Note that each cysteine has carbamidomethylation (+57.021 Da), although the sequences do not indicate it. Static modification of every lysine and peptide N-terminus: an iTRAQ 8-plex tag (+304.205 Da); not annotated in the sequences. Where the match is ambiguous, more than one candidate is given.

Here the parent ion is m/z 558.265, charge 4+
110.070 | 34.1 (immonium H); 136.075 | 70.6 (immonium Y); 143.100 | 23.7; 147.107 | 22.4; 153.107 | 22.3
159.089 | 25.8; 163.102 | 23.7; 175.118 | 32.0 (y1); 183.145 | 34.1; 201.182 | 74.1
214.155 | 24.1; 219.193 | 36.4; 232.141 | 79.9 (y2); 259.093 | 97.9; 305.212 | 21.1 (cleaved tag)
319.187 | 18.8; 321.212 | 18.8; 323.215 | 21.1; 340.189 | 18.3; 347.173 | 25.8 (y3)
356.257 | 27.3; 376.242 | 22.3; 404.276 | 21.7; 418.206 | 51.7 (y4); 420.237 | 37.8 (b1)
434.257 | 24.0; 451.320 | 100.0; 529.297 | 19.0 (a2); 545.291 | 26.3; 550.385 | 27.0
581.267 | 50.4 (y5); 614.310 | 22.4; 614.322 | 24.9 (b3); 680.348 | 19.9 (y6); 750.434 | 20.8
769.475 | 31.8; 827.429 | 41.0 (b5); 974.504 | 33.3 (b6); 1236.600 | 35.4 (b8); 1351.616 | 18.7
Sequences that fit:
- DHGVNFFDNAEVYAN(deam)GR, confident
Calculated monoisotopic mass: 2229.0394 Da; Intensity explained: 42%; Cleavages seen: 11 of 16; Precursor neutral mass: 2229.031 Da; Order not shown by the fragments: H2-G3, V4-N5, F7-D8, N9-E11

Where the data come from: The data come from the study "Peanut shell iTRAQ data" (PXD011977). The sample originates from Arachis hypogaea. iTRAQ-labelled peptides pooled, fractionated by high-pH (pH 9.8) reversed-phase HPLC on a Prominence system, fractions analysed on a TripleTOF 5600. Sample conditions: run type: fraction series; material: shell; extract: high-pH reversed-phase peptide fraction; itraq channels: mixed treatment conditions. The protease here was trypsin. Spectrometer: TripleTOF 5600.